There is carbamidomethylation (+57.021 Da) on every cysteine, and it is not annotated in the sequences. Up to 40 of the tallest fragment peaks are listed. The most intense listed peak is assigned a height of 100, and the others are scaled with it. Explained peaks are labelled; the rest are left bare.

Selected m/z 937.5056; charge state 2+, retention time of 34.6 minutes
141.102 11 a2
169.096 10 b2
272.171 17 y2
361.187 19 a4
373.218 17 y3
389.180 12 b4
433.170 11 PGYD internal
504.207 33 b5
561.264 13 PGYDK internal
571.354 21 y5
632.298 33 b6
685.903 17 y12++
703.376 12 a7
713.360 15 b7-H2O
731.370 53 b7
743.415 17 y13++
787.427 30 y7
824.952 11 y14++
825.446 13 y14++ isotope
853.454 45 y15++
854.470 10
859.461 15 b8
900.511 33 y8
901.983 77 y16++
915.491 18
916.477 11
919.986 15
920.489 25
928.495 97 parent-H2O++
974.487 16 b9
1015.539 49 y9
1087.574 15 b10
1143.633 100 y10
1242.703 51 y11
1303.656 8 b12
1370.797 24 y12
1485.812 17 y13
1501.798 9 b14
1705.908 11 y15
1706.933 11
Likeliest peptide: APGYDKVKDISEVVTPR
Posterior probability: 99%
PTMs: none | Formula: C83H136N22O27 | Calculated monoisotopic mass: 1872.9945 Da | Precursor mass error: +1.1 ppm | Explained intensity: 91% | Bonds covered: 13 of 16 | Protein match: Complement factor B (CFB, P00751) | Residues: 663-679 | Organism: Homo sapiens | Order not shown by the fragments: S11-E12, P16-R17

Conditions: Sample source (organism): Homo sapiens. Precursor fragmentation: HCD.